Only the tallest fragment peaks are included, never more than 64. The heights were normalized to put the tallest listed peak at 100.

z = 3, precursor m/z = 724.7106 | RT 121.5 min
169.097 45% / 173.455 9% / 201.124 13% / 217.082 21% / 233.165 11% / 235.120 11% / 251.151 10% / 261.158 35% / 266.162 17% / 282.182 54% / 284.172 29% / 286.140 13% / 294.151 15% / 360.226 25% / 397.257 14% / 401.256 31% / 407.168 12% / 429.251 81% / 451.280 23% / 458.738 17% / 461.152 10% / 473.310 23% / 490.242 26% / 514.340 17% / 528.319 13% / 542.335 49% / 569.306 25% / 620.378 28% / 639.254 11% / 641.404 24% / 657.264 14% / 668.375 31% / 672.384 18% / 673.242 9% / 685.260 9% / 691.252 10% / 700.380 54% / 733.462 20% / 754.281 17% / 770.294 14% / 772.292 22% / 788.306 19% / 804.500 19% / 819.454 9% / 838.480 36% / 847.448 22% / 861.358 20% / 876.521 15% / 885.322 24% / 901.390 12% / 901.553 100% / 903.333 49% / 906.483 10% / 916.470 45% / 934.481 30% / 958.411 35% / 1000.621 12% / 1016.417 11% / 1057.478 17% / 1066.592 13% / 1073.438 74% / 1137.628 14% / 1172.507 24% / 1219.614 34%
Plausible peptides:
1. DPHGDYSMIGVVPAIFIVNK: confident
Modifications: none
Formula: C100H154N24O28S
Precursor error: +0.7 ppm
Explained intensity: 48%
Cleavages seen: 14 of 19
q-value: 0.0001
From protein: DUF1858 domain-containing protein (HMPREF0397_1696, D5RER1)
Residues: 188-207
Protein's organism: Fusobacterium nucleatum
Precursor neutral mass: 2171.110 Da
Order taken from the database: D1-G4, D5-Y6, N19-K20
Ions assigned: y2 +NK (261.158), y3 +V (360.226), y4 +I (473.310), y5 +F (620.378), y6 +I (733.462), y7 +A (804.500), y8 +P (901.553), y8^2 (451.280), y9 +V (1000.621), b4 (407.168), b6 +DY (685.260), b7 +S (772.292), b8 +M (903.333), b9 +I (1016.417), b10 +G (1073.438), b11 +V (1172.507), b7-H2O (754.281), b8-H2O (885.322), a6 (657.264), internal PAI (282.182), internal PAIF (429.251), internal PAIFI (542.335), internal PAIFIV (641.404)

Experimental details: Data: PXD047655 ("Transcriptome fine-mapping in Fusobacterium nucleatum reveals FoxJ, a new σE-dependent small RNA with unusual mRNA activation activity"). The origin of the sample is Fusobacterium nucleatum subsp. nucleatum ATCC 23726. Gel band excision with in-gel trypsin digestion, or reduction/alkylation, acetone precipitation, Lys-C/trypsin digestion of total protein; nanoLC-MS/MS on Orbitrap Fusion ETD with EASY-nLC 1000; MaxQuant label-free quantification. Digestion: trypsin. How were the spectra acquired? On Orbitrap Fusion, using HCD.